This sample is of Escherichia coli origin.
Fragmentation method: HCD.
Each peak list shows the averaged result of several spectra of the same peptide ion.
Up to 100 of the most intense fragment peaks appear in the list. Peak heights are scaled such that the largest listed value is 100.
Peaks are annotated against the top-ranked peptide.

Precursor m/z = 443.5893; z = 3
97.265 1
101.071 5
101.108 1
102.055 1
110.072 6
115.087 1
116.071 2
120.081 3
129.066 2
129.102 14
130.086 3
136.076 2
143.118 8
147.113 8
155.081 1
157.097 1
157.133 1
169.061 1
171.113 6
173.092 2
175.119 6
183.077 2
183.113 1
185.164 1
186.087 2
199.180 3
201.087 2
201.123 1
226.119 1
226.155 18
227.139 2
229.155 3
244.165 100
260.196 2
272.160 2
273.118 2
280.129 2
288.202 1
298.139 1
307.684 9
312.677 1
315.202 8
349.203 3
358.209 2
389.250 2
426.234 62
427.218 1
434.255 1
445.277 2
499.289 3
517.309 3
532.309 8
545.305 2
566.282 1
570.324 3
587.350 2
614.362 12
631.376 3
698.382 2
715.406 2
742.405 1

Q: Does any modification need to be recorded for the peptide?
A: Nope.

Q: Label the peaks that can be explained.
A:
y1-H2O 129.102
a3 315.202
y1 147.113
y5 532.309
imm(Q) 101.071
y1-NH3 130.086
y6 631.376
b5 499.289
b6 570.324
y4 445.277
b7 698.382
y2 260.196
a1 101.108
y7-NH3 742.405

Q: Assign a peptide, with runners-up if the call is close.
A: KVDVGAQVSGQLK, very strong, 99%

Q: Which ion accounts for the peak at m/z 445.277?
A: m/z 445.277 is assigned as y4, that is, the last 4 residues (GQLK), charge 1+.

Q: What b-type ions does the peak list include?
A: b5, b6 and b7.

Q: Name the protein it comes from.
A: Macrolide export protein MacA (macA, P75830), residues 61 to 73.